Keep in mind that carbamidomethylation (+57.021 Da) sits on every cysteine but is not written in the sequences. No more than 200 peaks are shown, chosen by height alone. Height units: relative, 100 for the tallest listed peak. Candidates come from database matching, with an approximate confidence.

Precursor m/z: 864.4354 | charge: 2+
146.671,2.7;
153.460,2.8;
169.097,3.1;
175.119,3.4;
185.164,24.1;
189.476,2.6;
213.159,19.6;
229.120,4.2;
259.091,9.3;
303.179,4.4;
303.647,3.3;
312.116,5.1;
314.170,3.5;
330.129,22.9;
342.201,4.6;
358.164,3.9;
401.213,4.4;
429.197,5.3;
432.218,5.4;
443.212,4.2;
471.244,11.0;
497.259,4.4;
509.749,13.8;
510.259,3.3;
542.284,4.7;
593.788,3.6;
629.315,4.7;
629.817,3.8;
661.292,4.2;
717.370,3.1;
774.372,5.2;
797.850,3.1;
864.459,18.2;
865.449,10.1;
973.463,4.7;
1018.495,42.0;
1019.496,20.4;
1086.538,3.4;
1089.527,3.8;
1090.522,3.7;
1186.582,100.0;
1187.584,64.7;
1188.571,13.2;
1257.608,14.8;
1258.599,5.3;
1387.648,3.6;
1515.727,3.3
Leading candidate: LVEEAPAPFLNDEQR (firm)
PTMs: none; Elemental formula: C76H118N20O26; Calculated mass: 1726.8526 Da; Precursor error: +2.1 ppm; Share of listed intensity explained: 80%; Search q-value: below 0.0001; From protein: Biotin-dependent acyl-coenzyme A carboxylase alpha3 subunit (RAM_04760, A0A9R0U6B7); Residues: 249-263; Protein's organism: Amycolatopsis mediterranei; Stretches of unproven order: L1-V2, P8-F9, N11-D12
Peak identities: [(175.119, "y1"), (303.179, "y2"), (432.218, "y3"), (661.292, "y5"), (774.372, "y6"), (1018.495, "y8"), (509.749, "y8^2"), (1089.527, "y9"), (1186.582, "y10"), (593.788, "y10^2"), (1257.608, "y11"), (629.315, "y11^2"), (213.159, "b2"), (342.201, "b3"), (471.244, "b4"), (542.284, "b5"), (185.164, "a2"), (169.097, "internal AP"), (229.120, "internal VE"), (259.091, "internal EE"), (312.116, "internal EEA-H2O"), (330.129, "internal EEA"), (429.197, "internal VEEA"), (629.817, "y11^2 13C"), (1019.496, "y8 13C"), (1090.522, "y9 13C"), (1187.584, "y10 13C")]

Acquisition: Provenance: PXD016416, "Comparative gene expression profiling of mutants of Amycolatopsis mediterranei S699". The sample was taken from Amycolatopsis mediterranei S699. The sample: material: cells. Digestion protease: trypsin. Tandem mass spectra were obtained on Q Exactive.